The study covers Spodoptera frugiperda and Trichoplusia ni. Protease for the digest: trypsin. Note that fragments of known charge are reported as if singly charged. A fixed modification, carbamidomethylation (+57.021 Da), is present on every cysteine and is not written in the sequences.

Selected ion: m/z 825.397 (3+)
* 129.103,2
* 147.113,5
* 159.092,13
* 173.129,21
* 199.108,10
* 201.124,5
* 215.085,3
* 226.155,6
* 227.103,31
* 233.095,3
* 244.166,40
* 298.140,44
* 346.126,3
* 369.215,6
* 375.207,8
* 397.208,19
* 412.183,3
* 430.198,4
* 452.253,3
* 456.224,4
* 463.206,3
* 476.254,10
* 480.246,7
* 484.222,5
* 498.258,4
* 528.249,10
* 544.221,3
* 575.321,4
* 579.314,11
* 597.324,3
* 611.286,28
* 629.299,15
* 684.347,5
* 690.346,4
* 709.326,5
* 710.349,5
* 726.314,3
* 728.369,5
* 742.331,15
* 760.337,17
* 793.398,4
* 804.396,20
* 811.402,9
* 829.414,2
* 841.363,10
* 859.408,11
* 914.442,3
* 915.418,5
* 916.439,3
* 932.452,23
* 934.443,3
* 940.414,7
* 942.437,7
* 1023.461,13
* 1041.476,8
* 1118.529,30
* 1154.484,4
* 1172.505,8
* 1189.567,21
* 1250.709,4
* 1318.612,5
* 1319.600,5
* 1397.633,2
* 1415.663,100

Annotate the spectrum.
y(1) at 147.113, y(2) at 244.166, y(3) at 375.207, y(4) at 476.254, y(5) at 575.321, y(6) at 690.346, y(7) at 804.396, y(8) at 932.452, y(9) at 1118.529, y(10) at 1189.567, y(11) at 1318.612, y(12) at 1415.663, b(2) at 201.124, b(5) at 498.258, b(6) at 597.324, b(7) at 728.369, b(8) at 829.414, y(1)-18 at 129.103, y(2)-18 at 226.155, y(8)-18 at 914.442, y(8)-17 at 915.418, b(5)-18 at 480.246, b(6)-18 at 579.314, b(7)-18 at 710.349, b(8)-18 at 811.402, b(9)-18 at 942.437, a(2) at 173.129, int. PE-28 at 199.108, int. MT-18 at 215.085, int. PE at 227.103, int. MT at 233.095, int. PEA at 298.140, int. PEAV at 397.208, int. VMTM at 463.206, int. PEAW at 484.222, int. PEAVM at 528.249, int. PEAVMT at 629.299, immonium W at 159.092

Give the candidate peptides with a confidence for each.
SLPEAVMTMVPEAWQNDVTMPK (99%)

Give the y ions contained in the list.
y1, y2, y3, y4, y5, y6, y7, y8, y9, y10, y11 and y12.

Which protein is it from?
glutamate synthase (NADH) (LOC118262156, A0A9R0EEA1, Spodoptera frugiperda), residues 307 to 328 (shared; other genes: 2).